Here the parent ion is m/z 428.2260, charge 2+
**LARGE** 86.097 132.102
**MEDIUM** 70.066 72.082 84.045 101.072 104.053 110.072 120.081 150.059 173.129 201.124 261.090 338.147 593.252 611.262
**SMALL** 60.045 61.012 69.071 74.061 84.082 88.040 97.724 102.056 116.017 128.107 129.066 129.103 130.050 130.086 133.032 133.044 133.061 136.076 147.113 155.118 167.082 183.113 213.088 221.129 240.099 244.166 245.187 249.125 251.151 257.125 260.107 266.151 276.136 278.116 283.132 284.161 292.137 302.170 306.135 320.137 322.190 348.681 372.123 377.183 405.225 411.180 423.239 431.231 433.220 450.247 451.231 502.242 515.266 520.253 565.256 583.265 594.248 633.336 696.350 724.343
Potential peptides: {"EAHLC[+57.0215]IL": 0.80}
Precursor neutral mass: 854.437 Da
Annotation:
86.097	immonium L/I
132.102	y1
611.262	b5
84.045	immonium E-H2O
338.147	b3
593.252	b5-H2O
110.072	immonium H
451.231	b4
433.220	b4-H2O
583.265	a5
320.137	b3-H2O
102.056	a1
724.343	b6
251.151	int HL
245.187	y2
322.190	int AHL
133.044	immonium C(cam)
696.350	a6
423.239	a4
411.180	int HLC[+57.0215]
306.135	b5^2

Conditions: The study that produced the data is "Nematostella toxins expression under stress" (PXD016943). Taxon: Nematostella vectensis. The sample: material: whole polyps (3 females pooled); strain: North Carolina population; treatment: control (20 °C, normal conditions). Proteins were subjected to digestion with trypsin. Fragmentation by HCD; spectra measured on Q Exactive.